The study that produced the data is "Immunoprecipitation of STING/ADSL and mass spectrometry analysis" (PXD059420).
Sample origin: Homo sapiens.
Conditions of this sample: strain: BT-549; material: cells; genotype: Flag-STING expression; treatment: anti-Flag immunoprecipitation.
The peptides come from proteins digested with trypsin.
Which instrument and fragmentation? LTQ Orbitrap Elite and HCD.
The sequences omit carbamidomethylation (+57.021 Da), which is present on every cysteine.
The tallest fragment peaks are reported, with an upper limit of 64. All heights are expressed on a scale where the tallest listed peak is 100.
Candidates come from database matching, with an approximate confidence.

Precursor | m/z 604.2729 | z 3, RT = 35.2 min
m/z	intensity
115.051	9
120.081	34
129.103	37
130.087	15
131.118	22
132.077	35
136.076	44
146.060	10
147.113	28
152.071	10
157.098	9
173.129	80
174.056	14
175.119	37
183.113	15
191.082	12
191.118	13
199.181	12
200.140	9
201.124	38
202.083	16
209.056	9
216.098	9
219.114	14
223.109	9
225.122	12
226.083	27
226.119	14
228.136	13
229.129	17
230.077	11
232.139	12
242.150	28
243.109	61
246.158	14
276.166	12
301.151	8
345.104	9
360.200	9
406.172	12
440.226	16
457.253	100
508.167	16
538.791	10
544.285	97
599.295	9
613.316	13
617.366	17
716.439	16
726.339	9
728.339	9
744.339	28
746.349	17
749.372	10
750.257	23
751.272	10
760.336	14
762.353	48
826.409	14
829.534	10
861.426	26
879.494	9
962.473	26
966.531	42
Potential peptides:
1. NQYDNDVTVW[Dioxidation]SPQGR: 0.90
Modified residues: dioxidation on W10
Molecular formula: C76H111N23O29
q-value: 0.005
Species: Homo sapiens
Neutral mass: 1809.797 Da
Assignments:
115.051	9	?
120.081	34	?
129.103	37	?
130.087	15	?
131.118	22	?
132.077	35	?
136.076	44	immonium Y
146.060	10	?
147.113	28	?
152.071	10	?
157.098	9	?
173.129	80	int VT-CO
174.056	14	?
175.119	37	y1
183.113	15	int VT-H2O
191.082	12	?
191.118	13	?
199.181	12	?
200.140	9	?
201.124	38	int VT
202.083	16	int DN-CO
209.056	9	?
216.098	9	?
219.114	14	?
223.109	9	?
225.122	12	?
226.083	27	b2-NH3
226.119	14	int PQ
228.136	13	?
229.129	17	y4++
230.077	11	int DN
232.139	12	y2
242.150	28	?
243.109	61	b2
246.158	14	?
276.166	12	?
301.151	8	?
345.104	9	int DND
360.200	9	y3
406.172	12	b3
440.226	16	y4-NH3
457.253	100	y4
508.167	16	int YDND
538.791	10	?
544.285	97	y5
599.295	9	?
613.316	13	?
617.366	17	?
716.439	16	?
726.339	9	?
728.339	9	?
744.339	28	y6-H2O
746.349	17	?
749.372	10	?
750.257	23	?
751.272	10	?
760.336	14	?
762.353	48	y6
826.409	14	?
829.534	10	?
861.426	26	y7
879.494	9	?
962.473	26	y8
966.531	42	?